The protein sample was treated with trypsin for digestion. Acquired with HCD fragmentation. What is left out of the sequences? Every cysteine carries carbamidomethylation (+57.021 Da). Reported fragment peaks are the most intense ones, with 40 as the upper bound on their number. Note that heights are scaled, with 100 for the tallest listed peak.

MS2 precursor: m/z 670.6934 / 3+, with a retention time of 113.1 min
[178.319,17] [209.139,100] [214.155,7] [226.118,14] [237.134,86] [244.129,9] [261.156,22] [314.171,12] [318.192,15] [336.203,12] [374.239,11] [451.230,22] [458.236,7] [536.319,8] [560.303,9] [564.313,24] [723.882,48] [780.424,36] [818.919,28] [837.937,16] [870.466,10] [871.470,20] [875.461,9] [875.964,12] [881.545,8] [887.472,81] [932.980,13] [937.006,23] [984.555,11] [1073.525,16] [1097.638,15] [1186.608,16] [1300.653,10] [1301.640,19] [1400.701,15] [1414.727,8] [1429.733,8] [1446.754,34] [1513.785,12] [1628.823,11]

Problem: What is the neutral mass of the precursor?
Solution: The expression (m/z − 1.00728) × 3 evaluates to 2009.058 Da.

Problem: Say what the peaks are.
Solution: 261.156 (y2+ +NK), 374.239 (y3+ +L), 560.303 (y5+ +GE), 1446.754 (y12+), 723.882 (y12++), 780.424 (y13++ +I), 837.937 (y14++ +D), 887.472 (y15++ +V), 937.006 (y16++ +V), 237.134 (b2+ +HV), 336.203 (b3+ +V), 451.230 (b4+ +D), 226.118 (b4++), 564.313 (b5+ +I), 818.919 (b14++), 875.461 (b15++ +L), 244.129 (y2-NH3+), 1429.733 (y12-NH3+), 318.192 (b3-H2O+), 209.139 (a2+), 536.319 (a5+), 314.171 (internal VVD), 875.964 (b15++ isotope)

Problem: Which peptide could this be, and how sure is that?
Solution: HVVDIPELDRLYGELNK
Assignment confidence: firm, 99%

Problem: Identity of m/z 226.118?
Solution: The ion b4++ gives the peak at m/z 226.118; it corresponds to the first 4 residues (HVVD), charge 2+.

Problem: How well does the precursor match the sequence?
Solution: Theoretical m/z 670.6933; mass error +0.1 ppm.

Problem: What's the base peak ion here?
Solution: The signal at m/z 209.139 is annotated a2+: the first 2 residues (HV), charge 1+, minus CO.

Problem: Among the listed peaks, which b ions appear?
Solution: b2, b3, b4, b5, b14 and b15.